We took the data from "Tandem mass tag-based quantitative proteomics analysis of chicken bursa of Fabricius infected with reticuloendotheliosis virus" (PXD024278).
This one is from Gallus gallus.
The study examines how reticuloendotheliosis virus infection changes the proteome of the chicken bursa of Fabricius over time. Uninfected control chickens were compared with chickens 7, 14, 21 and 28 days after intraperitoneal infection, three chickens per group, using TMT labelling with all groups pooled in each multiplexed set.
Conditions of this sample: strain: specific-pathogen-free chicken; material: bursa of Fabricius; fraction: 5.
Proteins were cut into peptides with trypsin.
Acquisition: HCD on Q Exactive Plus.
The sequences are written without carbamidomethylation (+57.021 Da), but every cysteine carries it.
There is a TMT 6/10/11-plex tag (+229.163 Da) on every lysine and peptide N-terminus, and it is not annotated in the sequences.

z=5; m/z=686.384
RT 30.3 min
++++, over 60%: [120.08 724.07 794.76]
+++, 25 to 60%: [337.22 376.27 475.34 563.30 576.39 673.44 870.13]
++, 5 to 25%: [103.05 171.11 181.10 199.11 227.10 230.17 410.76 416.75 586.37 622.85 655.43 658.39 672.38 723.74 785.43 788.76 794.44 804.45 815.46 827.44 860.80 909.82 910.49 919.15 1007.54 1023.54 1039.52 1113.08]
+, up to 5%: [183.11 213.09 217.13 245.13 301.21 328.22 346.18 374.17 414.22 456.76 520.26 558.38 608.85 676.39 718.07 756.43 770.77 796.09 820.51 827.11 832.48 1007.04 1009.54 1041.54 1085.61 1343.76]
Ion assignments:
y1 +K 376.27
y2 +V 475.34
y3 +T 576.39
y4 +P 673.44
y4^2+ 337.22
y5 +F 820.51
y5^2+ 410.76
b1 +A 301.21
b3 +FD 563.30
b5 +LR 832.48
b5^2+ 416.75
b9^2+ 622.85
b10 +V 1343.76
b10^2+ 672.38
b12^2+ +PE 785.43
b15^2+ +QKD 1085.61
b15^3+ 724.07
b16^3+ +P 756.43
b17^3+ +D 794.76
b18^3+ +P 827.11
b19^3+ +E 870.13
b20^3+ +F 919.15
y3-H2O 558.38
y4-H2O 655.43
y4-H2O^2+ 328.22
b5-NH3 815.46
b6-NH3^2+ 456.76
int. AV 171.11
int. PT-H2O 181.10
int. PT 199.11
int. DP 213.09
int. PF-CO 217.13
int. PE 227.10
int. PF 245.13
int. FPT 346.18
int. PEF 374.17
int. PEQKD 827.44
Imm-F 120.08
intact tag 230.17
Possible peptides:
1) AFDLRPPFAVPEQKDPDPEFPTVK	99%
Modified residues: only the fixed ones; Elemental formula: C152[13C]12H250N33[15N]3O43; Share of listed intensity explained: 82%; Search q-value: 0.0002; Neutral mass: 3426.884 Da; Order not shown by the fragments: F2-D3, L4-R5, P6-A9, P11-E12, Q13-D15